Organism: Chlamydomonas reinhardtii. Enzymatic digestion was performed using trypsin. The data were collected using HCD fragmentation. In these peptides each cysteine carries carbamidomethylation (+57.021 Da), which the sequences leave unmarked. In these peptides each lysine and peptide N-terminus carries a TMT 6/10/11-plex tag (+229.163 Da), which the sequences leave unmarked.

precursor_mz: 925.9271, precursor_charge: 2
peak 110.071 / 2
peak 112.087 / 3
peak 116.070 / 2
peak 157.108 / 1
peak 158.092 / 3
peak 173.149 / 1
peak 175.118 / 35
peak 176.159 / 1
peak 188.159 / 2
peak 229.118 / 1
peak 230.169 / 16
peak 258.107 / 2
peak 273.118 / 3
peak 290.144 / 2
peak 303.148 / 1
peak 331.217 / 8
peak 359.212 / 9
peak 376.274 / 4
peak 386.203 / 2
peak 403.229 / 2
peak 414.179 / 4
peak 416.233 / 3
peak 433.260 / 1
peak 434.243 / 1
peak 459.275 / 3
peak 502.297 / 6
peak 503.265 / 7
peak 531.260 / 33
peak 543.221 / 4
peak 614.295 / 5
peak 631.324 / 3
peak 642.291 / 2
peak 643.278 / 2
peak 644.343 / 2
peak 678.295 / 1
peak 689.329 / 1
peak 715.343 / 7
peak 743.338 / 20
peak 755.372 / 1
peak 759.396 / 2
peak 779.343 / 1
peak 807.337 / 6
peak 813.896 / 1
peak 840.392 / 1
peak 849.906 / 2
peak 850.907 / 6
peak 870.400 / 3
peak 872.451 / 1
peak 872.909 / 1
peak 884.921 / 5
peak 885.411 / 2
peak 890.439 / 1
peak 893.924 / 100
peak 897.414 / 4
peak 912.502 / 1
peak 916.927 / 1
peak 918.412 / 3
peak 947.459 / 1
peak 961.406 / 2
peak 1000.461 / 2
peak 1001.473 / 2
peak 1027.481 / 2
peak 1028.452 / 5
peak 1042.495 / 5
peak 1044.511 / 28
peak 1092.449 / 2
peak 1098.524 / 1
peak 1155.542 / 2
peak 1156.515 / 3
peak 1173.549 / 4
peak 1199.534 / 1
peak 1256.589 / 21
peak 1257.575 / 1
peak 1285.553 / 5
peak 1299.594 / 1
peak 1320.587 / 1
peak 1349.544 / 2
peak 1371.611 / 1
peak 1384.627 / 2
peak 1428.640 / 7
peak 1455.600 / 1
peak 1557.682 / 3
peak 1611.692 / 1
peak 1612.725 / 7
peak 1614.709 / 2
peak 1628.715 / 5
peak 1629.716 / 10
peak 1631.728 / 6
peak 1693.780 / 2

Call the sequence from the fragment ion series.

The precursor ion (m/z 925.9271, charge 2+) has a neutral mass of 1849.840 Da.

y ions, from the C-terminus, starting at water plus a proton (19.018):
y1 175.118: +156.100 = R
y2 290.144: +115.026 = D
y3 403.229: +113.085 = L/I
y4 502.297: +99.068 = V
y6 759.396: +257.099 = maybe A + W, or C(+57.02) + P, or E + Q; order not shown
y7 890.439: +131.043 = M
y8 947.459: +57.020 = G
y9 1044.511: +97.052 = P
y10 1173.549: +129.038 = E
y11 1320.587: +147.038 = M(+15.99)
Intact peptide (MH+) less the final y ion: 530.26 = maybe D + W, after taking off the terminal +229.16; order not shown

b series from the N-terminal end, starting value H+ (1.007):
b1 359.212: +358.205 = E with the terminal +229.16
b2 416.233: +57.021 = G
b3 531.260: +115.027 = D
b4 678.295: +147.035 = M(+15.99)
b5 807.337: +129.042 = E
b7 961.406: +154.069 = maybe G + P; order not shown
b8 1092.449: +131.043 = M
b10 1349.544: +257.095 = maybe C(+57.02) + P, or E + Q; order not shown

From these steps alone: EGDM[Oxidation]EPGM{257.095}VLDR. Each L may be isoleucine.

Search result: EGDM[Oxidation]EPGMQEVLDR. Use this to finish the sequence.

QE accounts for the 257.095 gap (calc. 257.101).
The peptide's calculated mass is 1849.839 Da.

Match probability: 0.99
Marked peaks:
112.09	imm(R-NH3)
157.11	y1-H2O
158.09	y1-NH3
175.12	y1
230.17	cleaved tag
273.12	y2-NH3
290.14	y2
331.22	a1
359.21	b1
386.20	y3-NH3
403.23	y3
414.18	int. PGMQ
416.23	b2
502.30	y4
503.27	a3
531.26	b3
543.22	int. PGMQE
614.30	b4-CH4SO
642.29	int. PGMQEV
678.30	b4
743.34	b5-CH4SO
759.40	y6
779.34	a5
807.34	b5
840.39	b6-CH4SO
890.44	y7
893.92	precursor-CH4SO++
897.41	b7-CH4SO
916.93	precursor-H2O++
947.46	y8
961.41	b7
1027.48	y9-NH3
1028.45	b8-CH4SO
1044.51	y9
1092.45	b8
1155.54	y10-H2O
1156.52	b9-CH4SO
1173.55	y10
1256.59	y11-CH4SO
1285.55	b10-CH4SO
1320.59	y11
1349.54	b10
1371.61	y12-CH4SO
1384.63	b11-CH4SO
1428.64	y13-CH4SO
1612.73	b13-CH4SO